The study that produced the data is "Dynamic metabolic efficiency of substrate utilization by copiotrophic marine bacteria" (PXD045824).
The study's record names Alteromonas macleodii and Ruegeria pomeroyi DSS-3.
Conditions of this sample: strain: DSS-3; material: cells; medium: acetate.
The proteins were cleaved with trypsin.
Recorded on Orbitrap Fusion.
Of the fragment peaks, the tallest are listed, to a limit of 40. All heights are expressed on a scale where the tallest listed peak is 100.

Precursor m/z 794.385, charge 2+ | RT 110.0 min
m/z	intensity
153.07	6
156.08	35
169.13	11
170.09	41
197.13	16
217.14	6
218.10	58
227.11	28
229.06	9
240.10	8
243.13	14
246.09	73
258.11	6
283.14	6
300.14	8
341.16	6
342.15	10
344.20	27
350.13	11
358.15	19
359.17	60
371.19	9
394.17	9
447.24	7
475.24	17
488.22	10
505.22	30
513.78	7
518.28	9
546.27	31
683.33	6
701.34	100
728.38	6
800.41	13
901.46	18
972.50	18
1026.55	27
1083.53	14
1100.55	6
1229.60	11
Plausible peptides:
* NMLEQATVPVFMAH | 99%
Formula: C70H110N18O20S2
Calculated mass: 1586.7585 Da
Cleavages seen: 11 of 13
Protein's organism: Ruegeria pomeroyi
Precursor neutral mass: 1586.755 Da
Explained peaks: {"701.34": "y6+", "246.09": "b2+", "359.17": "b3+", "218.10": "a2+", "156.08": "y1+", "546.27": "internal PVFMA", "505.22": "y4+", "227.11": "y2+", "344.20": "internal PVF", "358.15": "y3+", "901.46": "y8+", "972.50": "y9+", "475.24": "internal PVFM", "197.13": "internal VP", "243.13": "internal LE", "800.41": "y7+", "169.13": "internal VP-CO", "1229.60": "y11+", "342.15": "b3-NH3+", "488.22": "b4+", "371.19": "internal LEQ", "229.06": "b2-NH3+", "240.10": "internal EQ-H2O", "341.16": "b3-H2O+", "258.11": "internal EQ", "1100.55": "y10+"}